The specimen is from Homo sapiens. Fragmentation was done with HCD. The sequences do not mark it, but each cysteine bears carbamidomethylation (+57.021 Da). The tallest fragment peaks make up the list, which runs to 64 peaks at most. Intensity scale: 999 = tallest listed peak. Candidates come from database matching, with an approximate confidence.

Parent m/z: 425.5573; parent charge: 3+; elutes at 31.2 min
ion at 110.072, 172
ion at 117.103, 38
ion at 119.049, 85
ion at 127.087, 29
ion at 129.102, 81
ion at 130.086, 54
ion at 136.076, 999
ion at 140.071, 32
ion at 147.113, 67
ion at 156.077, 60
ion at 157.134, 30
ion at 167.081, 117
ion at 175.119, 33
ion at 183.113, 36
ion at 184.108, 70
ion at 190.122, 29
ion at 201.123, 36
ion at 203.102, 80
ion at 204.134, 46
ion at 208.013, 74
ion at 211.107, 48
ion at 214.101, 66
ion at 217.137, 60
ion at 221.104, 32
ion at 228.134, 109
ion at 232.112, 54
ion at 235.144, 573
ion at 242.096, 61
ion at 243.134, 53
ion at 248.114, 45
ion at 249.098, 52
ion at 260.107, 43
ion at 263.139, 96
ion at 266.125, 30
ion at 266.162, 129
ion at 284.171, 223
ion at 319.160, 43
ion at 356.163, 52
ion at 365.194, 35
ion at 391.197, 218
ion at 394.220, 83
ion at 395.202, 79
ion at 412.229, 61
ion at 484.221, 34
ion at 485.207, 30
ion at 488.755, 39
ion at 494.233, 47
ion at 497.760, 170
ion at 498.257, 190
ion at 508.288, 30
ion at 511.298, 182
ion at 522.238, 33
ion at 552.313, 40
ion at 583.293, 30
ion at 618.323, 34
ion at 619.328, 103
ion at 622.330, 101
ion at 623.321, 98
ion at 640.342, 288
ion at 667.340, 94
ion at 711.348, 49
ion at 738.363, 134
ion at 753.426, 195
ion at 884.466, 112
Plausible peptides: {"YVQMIEVQHK": "very strong"}
Mods: none
Formula: C57H91N15O16S
Theoretical neutral mass: 1273.6489 Da
Precursor error: +0.9 ppm
Source protein: Vasoactive intestinal polypeptide receptor 1 (VIPR1, P32241)
Position in protein: 39-48
Protein's organism: Homo sapiens
Precursor neutral mass: 1273.650 Da
Order not fixed by the main ion series: Y1-V2
Ions assigned: 110.07 [immonium H]; 129.10 [y1-H2O]; 130.09 [y1-NH3]; 136.08 [immonium Y]; 147.11 [y1]; 228.13 [internal VQ]; 232.11 [internal QM-CO]; 235.14 [a2]; 243.13 [internal IE]; 260.11 [internal QM]; 263.14 [b2]; 266.13 [internal QH]; 266.16 [y2-H2O]; 284.17 [y2]; 365.19 [internal VQH]; 391.20 [b3]; 394.22 [y3-H2O]; 395.20 [y3-NH3]; 412.23 [y3]; 494.23 [internal EVQH]; 497.76 [y8-H2O++]; 498.26 [y8-NH3++]; 511.30 [y4]; 522.24 [b4]; 622.33 [y5-H2O]; 623.32 [y5-NH3]; 640.34 [y5]; 753.43 [y6]; 884.47 [y7]